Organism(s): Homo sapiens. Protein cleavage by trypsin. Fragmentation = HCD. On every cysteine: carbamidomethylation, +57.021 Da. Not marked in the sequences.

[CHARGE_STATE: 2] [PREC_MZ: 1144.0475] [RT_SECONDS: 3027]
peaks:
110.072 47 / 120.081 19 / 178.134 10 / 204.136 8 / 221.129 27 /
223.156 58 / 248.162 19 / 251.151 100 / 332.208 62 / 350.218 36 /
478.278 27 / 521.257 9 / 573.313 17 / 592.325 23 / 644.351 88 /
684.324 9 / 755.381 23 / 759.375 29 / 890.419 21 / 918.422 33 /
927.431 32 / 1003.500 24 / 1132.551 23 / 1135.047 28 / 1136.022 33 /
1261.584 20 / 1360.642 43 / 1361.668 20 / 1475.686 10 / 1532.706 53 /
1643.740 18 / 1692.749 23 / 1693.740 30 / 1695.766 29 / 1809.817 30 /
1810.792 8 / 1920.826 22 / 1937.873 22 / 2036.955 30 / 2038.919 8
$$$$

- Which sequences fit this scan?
  - HLVQNYGDVEELMDAGNINR (very strong)

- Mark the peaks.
  H immonium = 110.072; a(2) = 223.156; b(2) = 251.151; b(3)-H2O = 332.208; b(3) = 350.218; b(4) = 478.278; y(5) = 573.313; b(5) = 592.325; y(6) = 644.351; b(6) = 755.381; y(7) = 759.375; y(8) = 890.419; b(8) = 927.431; y(9) = 1003.500; y(10) = 1132.551; p-H2O(2+) = 1135.047; y(11) = 1261.584; y(12) = 1360.642; y(13) = 1475.686; y(14) = 1532.706; b(14) = 1643.740; y(15) = 1695.766; y(16) = 1809.817; y(17)-NH3 = 1920.826; y(17) = 1937.873; y(18) = 2036.955